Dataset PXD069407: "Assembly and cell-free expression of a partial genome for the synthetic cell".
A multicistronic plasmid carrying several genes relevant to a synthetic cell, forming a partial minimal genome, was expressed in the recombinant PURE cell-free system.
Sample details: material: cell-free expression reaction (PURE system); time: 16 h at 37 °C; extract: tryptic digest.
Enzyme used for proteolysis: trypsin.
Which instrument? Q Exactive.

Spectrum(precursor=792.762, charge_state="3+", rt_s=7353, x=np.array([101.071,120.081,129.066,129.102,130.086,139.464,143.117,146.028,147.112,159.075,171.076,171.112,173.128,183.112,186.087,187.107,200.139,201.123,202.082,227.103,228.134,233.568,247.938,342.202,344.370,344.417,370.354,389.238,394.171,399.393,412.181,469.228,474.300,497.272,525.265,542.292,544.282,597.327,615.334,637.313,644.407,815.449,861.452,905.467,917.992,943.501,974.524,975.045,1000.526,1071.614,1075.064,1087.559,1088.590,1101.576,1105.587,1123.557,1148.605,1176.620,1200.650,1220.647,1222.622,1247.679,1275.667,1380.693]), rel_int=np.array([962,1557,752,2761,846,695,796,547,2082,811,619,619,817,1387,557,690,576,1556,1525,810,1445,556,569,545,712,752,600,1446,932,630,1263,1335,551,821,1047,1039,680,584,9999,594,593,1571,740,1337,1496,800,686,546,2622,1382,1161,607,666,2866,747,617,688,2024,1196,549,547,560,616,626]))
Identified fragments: 147.112 y1 +K, 389.238 y3 +LE, 615.334 y5 +PE, 815.449 y7 +SI, 943.501 y8 +Q, 1000.526 y9 +G, 1101.576 y10 +T, 1200.650 y11 +V, 861.452 y16++, 917.992 y17++ +L, 974.524 y18++ +L, 1075.064 y20++ +SN, 129.066 b2 +AG, 228.134 b3 +V, 542.292 b6 +SNL, 905.467 b9 +LD(na)I, 1105.587 b11 +LS, 1176.620 b12 +A, 129.102 y1-H2O, 130.086 y1-NH3, 597.327 y5-H2O, 412.181 b5-NH3, 525.265 b6-NH3, 1087.559 b11-H2O, 101.071 a2, 200.139 a3, 143.117 int(AV-CO), 159.075 int(SA), 171.112 int(AV), 173.128 int(LS-CO), 183.112 int(LS-H2O), 186.087 int(GQ), 187.107 int(VS), 201.123 int(LS), 202.082 int(SN), 227.103 int(PE), 469.228 int(PELE)
Best candidate: AGVSNLLDILSAVTGQSIPELEK, carrying a sodium ion in place of a proton (+21.982 Da) at an undetermined site [probable, 90%]